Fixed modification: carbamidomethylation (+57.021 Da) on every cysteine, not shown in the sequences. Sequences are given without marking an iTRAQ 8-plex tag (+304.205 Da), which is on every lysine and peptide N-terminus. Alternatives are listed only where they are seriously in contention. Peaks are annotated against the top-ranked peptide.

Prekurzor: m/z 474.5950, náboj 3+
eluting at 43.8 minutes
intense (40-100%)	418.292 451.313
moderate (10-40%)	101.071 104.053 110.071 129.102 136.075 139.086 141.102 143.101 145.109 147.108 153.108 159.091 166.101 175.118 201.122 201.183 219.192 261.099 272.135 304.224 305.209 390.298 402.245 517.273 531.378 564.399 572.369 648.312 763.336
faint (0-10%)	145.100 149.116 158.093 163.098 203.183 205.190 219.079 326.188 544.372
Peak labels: y1 +R at 175.12, y3 +IN at 402.25, y4 +D at 517.27, y5 +M at 648.31, y6 +D at 763.34, b1 +L at 418.29, b2 +L at 531.38, y1-NH3 at 158.09, y2-NH3 at 272.14, a1 at 390.30, Imm-Q at 101.07, Imm-M at 104.05
Peptide call: LLQDMDINR
ID confidence: almost certain
Close rivals: none close
Modifications: only the fixed ones
Formula: C53[13C]7H104N17[15N]O19S
Theoretical neutral mass: 1420.7651 Da
Error: -1.4 ppm
Explained intensity: 41%
Bonds covered: 7 of 8
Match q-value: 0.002
Neutral mass: 1420.763 Da
Stretches of unproven order: I7-N8

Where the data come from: The peptides come from proteins digested with trypsin. Data were collected on Q Exactive.